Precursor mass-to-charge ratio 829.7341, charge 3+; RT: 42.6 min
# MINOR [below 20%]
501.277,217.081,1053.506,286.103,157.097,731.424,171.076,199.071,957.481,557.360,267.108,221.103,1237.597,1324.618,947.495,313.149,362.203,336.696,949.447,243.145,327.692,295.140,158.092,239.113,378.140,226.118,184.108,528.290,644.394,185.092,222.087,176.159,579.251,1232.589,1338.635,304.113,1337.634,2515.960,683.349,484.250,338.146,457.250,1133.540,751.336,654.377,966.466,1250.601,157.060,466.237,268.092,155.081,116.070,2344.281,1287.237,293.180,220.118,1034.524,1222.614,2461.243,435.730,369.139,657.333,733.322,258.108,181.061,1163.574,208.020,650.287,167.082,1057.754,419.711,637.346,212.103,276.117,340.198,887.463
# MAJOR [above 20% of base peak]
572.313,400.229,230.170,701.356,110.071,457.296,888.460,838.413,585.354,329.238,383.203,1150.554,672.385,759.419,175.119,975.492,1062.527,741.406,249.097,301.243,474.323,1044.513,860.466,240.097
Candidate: (+229.16)-VQQSSESSTSSPSQHEATPGAR
Confidence: 99%
Next best: none in contention
PTMs: a TMT 6/10/11-plex tag on the N-terminus
Precursor mass error: -1.3 ppm
Matched intensity: 82%
Cleavages seen: 19 of 21
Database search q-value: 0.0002
Observed mass: 2486.180 Da
Order taken from the database: P19-A21
Peak annotations: 110.071 = Imm-H, 155.081 = internal PG, 157.097 = internal SP-CO, 158.092 = y1-NH3, 167.082 = internal SP-H2O, 175.119 = y1, 185.092 = internal SP, 199.071 = internal SE-H2O, 217.081 = internal SE, 226.118 = internal PGA, 230.170 = whole tag, 239.113 = internal HE-CO, 249.097 = internal HE-H2O, 258.108 = internal SST-H2O, 267.108 = internal HE, 276.117 = internal SST, 286.103 = internal SSE-H2O, 295.140 = internal PSQ-H2O, 301.243 = a1, 304.113 = internal SSE, 313.149 = internal PSQ, 329.238 = b1, 338.146 = internal HEA, 383.203 = y4-NH3, 400.229 = y4, 419.711 = y8^2, 457.296 = b2, 484.250 = y5-NH3, 501.277 = y5, 557.360 = a3, 572.313 = y6, 579.251 = internal PSQHE, 585.354 = b3, 644.394 = a4, 650.287 = internal PSQHEA, 654.377 = b4-H2O, 672.385 = b4, 683.349 = y7-H2O, 701.356 = y7, 731.424 = a5, 741.406 = b5-H2O, 759.419 = b5, 838.413 = y8, 860.466 = a6, 888.460 = b6, 947.495 = a7, 949.447 = y9-NH3, 957.481 = b7-H2O, 966.466 = y9, 975.492 = b7, 1034.524 = a8, 1044.513 = b8-H2O, 1053.506 = y10, 1062.527 = b8, 1133.540 = y11-NH3, 1150.554 = y11, 1163.574 = b9, 1222.614 = a10, 1232.589 = b10-H2O, 1237.597 = y12, 1250.601 = b10, 1324.618 = y13, 1337.634 = b11, 1338.635 = b11+i

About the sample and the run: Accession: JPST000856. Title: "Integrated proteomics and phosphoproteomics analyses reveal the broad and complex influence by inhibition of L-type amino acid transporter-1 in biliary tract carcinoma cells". The sample under study is from Homo sapiens. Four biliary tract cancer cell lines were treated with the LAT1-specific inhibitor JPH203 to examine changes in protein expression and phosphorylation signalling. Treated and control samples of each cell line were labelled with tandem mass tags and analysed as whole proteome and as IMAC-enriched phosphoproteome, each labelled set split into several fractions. Recorded for this sample: strain: KKU-213; material: biliary tract cancer cells; extract: whole proteome. Digested with trypsin. Data were collected on Q Exactive.